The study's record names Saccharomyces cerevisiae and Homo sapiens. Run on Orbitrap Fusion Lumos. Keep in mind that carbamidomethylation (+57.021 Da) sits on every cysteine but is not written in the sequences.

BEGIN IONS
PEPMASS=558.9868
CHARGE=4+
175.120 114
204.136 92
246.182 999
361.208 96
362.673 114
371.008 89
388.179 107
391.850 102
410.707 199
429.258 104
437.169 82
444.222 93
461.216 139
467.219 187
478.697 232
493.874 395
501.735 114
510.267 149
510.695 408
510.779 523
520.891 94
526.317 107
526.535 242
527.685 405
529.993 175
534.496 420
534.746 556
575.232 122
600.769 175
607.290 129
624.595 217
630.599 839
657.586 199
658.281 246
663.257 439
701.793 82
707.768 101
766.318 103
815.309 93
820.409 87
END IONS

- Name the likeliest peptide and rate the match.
  RSGKNSQEDS[+79.9663]EDSEDKDVK
How sure: 95%
Alternatives: none found

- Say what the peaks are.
  246.182 → y2
361.208 → y3
410.707 → y7²⁺
429.258 → b4
444.222 → b8²⁺
501.735 → b9²⁺
534.496 → precursor-H3PO4⁴⁺
534.746 → precursor-H3PO4⁴⁺+i
600.769 → b11-H3PO4²⁺
658.281 → b12-H3PO4²⁺
663.257 → b17³⁺
701.793 → b13-H3PO4²⁺
766.318 → b14-H3PO4²⁺
815.309 → b14²⁺
820.409 → y7

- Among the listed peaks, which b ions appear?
  b4, b8, b9, b14 and b17.

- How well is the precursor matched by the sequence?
  m/z calculated: 558.9868. Resulting error: +0.1 ppm.

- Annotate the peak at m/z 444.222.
  The m/z 444.222 peak is b8²⁺, meaning the first 8 residues (RSGKNSQE), charge 2+.